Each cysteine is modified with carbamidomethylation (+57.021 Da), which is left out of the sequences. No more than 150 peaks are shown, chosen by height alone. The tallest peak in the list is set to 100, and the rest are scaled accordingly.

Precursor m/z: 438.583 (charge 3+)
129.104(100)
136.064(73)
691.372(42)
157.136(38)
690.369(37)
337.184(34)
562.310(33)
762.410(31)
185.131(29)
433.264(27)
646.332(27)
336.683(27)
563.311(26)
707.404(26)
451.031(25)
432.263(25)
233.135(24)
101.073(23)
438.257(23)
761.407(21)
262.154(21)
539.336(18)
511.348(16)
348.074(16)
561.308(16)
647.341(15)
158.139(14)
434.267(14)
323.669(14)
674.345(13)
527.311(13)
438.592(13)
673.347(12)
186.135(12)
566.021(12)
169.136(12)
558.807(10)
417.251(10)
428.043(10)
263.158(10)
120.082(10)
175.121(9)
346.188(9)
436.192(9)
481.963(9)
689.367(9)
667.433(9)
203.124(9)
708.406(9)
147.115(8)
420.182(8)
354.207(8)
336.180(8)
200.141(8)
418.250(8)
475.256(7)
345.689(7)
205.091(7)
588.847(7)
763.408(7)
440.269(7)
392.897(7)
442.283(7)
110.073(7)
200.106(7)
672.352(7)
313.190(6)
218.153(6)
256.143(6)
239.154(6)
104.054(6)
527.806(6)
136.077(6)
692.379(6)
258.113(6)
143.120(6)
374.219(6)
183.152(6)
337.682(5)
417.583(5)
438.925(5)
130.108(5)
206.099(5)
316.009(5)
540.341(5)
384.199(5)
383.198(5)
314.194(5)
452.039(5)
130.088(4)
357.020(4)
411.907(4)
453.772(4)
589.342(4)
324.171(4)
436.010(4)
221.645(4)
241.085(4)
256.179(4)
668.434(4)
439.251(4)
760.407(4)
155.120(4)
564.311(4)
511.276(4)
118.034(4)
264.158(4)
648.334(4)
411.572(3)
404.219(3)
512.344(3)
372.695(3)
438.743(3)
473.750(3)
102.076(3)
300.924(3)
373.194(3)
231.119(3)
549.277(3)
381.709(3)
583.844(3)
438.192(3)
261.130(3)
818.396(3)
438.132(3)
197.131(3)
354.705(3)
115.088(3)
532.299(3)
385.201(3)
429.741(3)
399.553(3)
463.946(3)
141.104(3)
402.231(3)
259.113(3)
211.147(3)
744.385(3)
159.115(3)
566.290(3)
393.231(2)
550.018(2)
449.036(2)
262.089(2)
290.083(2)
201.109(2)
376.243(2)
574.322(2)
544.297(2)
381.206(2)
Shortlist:
- M(ox)IFAKPVHAQR | 0.99
Modifications: oxidation on M1 | Chemical formula: C59H96N18O14S | Calculated monoisotopic mass: 1312.7074 Da | Cleavages seen: 7 of 10 | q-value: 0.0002
Identified fragments:
immonium Q	101.073
immonium Q iso1	102.076
immonium M	104.054
immonium H	110.073
immonium F	120.082
y1	175.121
b2-CH4SO	197.131
a2	233.135
y4++	256.143
b2	261.130
y6-NH3++	345.689
y6++	354.207
y6++ iso1	354.705
y3	374.219
b7++	402.231
p-CH4SO+++	417.251
p-CH4SO+++ iso1	417.583
y8++	453.772
y4	511.276
y9++	527.311
b10-H2O++	561.308
y10++	583.844
y6-NH3	690.369
y6	707.404
y6 iso1	708.406
Probable second peptide in the scan: VRPSVKPICEK, 3+, precursor 438.26. Ions: y1 147.115, b2 256.179, y3 436.192, b4 440.269, b5 539.336, y4 549.277, y5 646.332, b6 667.433

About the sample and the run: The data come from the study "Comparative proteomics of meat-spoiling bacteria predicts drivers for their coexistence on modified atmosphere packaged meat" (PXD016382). Conditions of this sample: material: bacterial cells; medium: meat simulation medium; time: exponential growth phase. The protease used was trypsin. Setup: Q Exactive HF-X, HCD.